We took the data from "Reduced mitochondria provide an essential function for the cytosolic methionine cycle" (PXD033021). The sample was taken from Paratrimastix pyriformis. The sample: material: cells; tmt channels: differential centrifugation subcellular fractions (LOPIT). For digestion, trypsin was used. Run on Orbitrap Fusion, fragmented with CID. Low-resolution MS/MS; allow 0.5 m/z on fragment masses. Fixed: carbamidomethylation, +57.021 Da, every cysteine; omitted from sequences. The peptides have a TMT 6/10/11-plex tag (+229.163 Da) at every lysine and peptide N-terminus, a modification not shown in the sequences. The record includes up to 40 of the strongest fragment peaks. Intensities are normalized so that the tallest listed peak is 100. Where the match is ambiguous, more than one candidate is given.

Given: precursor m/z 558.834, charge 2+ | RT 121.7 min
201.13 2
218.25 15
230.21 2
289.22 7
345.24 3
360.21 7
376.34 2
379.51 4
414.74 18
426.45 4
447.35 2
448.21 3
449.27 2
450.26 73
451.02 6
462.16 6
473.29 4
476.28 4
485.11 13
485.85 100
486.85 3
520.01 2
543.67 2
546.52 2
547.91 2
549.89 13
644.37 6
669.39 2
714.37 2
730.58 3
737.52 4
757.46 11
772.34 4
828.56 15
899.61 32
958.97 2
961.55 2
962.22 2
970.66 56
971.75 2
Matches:
1) FAPVIAAAQ (confident, 99%)
Cleavages seen: 6 of 8; Measured neutral mass: 1115.653 Da; Order not fixed by the main ion series: F1-A2, P3-V4
Interpreted peaks:
970.66,b8
899.61,b7
218.25,y2
828.56,b6
549.89,p-H2O++
757.46,b5
289.22,y3
360.21,y4
644.37,b4
473.29,y5
448.21,b2
669.39,y7
971.75,b8 isotope
201.13,y2-NH3